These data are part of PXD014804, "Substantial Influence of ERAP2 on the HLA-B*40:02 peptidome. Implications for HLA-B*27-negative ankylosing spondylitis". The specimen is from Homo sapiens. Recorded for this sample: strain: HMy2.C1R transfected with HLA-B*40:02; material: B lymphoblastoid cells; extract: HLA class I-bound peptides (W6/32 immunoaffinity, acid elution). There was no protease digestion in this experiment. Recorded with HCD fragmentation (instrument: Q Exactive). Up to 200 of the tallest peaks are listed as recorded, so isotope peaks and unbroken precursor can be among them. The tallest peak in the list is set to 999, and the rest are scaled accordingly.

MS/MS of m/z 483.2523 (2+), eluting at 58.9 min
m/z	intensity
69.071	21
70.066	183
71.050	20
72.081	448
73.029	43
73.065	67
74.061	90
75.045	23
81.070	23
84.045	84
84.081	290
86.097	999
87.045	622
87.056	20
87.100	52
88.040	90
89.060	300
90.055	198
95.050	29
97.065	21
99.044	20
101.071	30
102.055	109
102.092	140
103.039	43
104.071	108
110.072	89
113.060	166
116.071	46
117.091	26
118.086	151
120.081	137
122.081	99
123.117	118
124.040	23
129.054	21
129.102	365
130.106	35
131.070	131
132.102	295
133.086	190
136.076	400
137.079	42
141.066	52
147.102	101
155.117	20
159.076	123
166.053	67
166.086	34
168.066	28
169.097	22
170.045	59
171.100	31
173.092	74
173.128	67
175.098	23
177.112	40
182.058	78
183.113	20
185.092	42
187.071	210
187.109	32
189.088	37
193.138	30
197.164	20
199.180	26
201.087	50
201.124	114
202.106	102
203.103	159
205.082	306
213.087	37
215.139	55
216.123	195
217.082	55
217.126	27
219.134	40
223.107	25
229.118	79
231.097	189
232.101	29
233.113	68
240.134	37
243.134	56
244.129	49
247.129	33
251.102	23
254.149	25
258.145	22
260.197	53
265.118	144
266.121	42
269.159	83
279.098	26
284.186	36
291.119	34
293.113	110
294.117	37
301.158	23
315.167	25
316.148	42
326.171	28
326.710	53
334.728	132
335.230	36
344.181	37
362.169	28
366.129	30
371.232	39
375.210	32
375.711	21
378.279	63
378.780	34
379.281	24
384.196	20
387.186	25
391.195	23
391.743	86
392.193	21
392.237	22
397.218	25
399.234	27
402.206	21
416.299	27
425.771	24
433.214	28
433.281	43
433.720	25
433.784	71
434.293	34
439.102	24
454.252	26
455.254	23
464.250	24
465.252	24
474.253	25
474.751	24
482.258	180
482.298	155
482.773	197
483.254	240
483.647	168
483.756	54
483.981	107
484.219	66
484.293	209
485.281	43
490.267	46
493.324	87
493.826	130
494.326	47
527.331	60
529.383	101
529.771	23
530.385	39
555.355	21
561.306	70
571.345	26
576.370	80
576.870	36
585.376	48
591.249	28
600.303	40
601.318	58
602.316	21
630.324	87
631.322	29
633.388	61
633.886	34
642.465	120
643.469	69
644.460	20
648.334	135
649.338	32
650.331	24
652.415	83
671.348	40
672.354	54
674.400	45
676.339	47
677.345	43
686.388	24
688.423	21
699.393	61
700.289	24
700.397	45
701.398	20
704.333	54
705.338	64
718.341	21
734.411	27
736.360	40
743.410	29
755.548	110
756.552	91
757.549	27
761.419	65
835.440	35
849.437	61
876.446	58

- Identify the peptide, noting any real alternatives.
  1. KDFVASIDA (99%)

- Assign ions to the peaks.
  72.081 is Imm-V; 84.081 is Imm-K-NH3; 86.097 is Imm-L/I; 87.100 is Imm-L/I M+1; 88.040 is Imm-D; 90.055 is y1; 120.081 is Imm-F; 187.071 is y2-H2O; 205.082 is y2; 240.134 is internal-VAS-H2O; 244.129 is b2; 258.145 is internal-VAS; 316.148 is internal-SID; 362.169 is internal-DFV; 371.232 is internal-VASI; 387.186 is y4-H2O; 391.195 is b3; 483.254 is prec++; 483.756 is prec++ M+1; 490.267 is b4; 561.306 is b5; 630.324 is b6-H2O; 631.322 is b6-H2O M+1; 648.334 is b6; 649.338 is b6 M+1; 743.410 is b7-H2O; 761.419 is b7; 876.446 is b8

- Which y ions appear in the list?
  y1 and y2.

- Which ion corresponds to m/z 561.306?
  m/z 561.306 is identified as b5, representing the first 5 residues (KDFVA), charge 1+.

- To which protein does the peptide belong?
  DNA replication licensing factor MCM3 (MCM3, P25205), residues 81 to 89.

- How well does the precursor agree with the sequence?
  Using the theoretical m/z of 483.2506, one obtains an error of +3.6 ppm.